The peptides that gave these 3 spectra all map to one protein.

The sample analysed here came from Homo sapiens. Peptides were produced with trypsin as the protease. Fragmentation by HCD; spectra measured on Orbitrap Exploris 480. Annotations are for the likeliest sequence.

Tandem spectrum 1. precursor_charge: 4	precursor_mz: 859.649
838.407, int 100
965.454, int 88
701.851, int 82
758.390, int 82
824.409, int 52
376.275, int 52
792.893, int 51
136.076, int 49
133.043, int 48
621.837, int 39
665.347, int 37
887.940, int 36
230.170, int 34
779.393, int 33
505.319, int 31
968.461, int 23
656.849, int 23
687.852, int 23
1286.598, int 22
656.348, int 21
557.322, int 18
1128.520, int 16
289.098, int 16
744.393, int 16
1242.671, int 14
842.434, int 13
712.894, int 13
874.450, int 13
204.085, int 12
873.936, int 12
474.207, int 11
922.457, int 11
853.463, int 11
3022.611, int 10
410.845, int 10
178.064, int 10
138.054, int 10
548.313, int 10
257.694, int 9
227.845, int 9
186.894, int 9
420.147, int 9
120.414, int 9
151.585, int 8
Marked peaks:
133.043  immonium C(cam)
136.076  immonium Y
230.170  tag ion
289.098  internal-C[Carbamidomethyl]Q
376.275  y1+
505.319  y2+
548.313  b9-H2O++
557.322  b9++
621.837  b10++
665.347  y3+
701.851  b11++
758.390  b12++
779.393  y4+
838.407  b13++
887.940  b14++
965.454  y6+
1128.520  y7+
1242.671  b10+
1286.598  y9+
Top hit: [TMT6plex]-NGRPTLSGTEC[Carbamidomethyl]LC[Carbamidomethyl]VC[Carbamidomethyl]QSGTYGENC[Carbamidomethyl]EK[TMT6plex]
Estimated probability: 99%

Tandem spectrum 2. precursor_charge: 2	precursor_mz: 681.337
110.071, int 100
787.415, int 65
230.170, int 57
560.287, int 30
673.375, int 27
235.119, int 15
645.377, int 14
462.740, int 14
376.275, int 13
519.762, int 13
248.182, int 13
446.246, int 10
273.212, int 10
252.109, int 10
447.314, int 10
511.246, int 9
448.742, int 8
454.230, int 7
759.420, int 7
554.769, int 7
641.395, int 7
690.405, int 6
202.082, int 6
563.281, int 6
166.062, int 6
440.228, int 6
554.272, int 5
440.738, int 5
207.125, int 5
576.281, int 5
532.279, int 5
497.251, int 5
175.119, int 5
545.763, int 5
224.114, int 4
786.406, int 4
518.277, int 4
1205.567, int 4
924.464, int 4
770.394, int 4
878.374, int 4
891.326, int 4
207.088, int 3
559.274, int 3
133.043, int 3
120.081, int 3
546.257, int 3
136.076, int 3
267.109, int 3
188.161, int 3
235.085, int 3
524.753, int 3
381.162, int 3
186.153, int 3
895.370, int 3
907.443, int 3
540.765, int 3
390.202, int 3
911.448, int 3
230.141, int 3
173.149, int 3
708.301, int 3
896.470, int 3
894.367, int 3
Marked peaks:
110.071  immonium H
120.081  immonium F
202.082  internal-NS
224.114  internal-NH-CO
230.170  tag ion
252.109  internal-NH
446.246  b2+
454.230  b6-NH3++
462.740  b6++
511.246  b7-NH3++
519.762  b7++
554.272  b8-H2O++
554.769  b8-NH3++
560.287  b3+
563.281  b8++
645.377  a4+
673.375  b4+
759.420  a5+
770.394  b5-NH3+
787.415  b5+
907.443  b6-NH3+
924.464  b6+
Top hit: [TMT6plex]-SENINHNSAF
Estimated probability: 98%

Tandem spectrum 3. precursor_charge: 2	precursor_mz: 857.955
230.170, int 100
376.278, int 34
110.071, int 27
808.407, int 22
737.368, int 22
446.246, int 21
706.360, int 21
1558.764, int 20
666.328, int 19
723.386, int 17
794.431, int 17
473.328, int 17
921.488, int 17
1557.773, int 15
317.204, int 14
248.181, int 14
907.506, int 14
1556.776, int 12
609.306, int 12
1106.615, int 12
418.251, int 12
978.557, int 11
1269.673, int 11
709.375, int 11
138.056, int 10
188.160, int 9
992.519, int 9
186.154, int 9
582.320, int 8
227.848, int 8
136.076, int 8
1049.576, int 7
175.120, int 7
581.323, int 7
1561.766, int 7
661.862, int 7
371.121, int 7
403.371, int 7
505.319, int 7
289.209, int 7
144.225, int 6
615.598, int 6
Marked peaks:
136.076  immonium Y
230.170  tag ion
289.209  a1+
317.204  b1+
376.278  y1+
418.251  a2+
446.246  b2+
505.319  y2+
581.323  a3+
609.306  b3+
666.328  b4+
706.360  y3-NH3+
709.375  a5+
723.386  y3+
737.368  b5+
794.431  y4+
808.407  b6+
907.506  y5+
921.488  b7+
978.557  y6+
992.519  b8+
1049.576  y7+
1106.615  y8+
1269.673  y9+
Top hit: [TMT6plex]-SEYGAALAW[Dioxidation]EK[TMT6plex]
Estimated probability: 90%

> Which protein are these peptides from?
Complement component C6 (C6, P13671).

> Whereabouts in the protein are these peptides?
SENINHNSAF (290-299), SEYGAALAWEK (449-459), NGRPTLSGTECLCVCQSGTYGENCEK (529-554).

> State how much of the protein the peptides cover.
Coverage 5% (47/934 residues).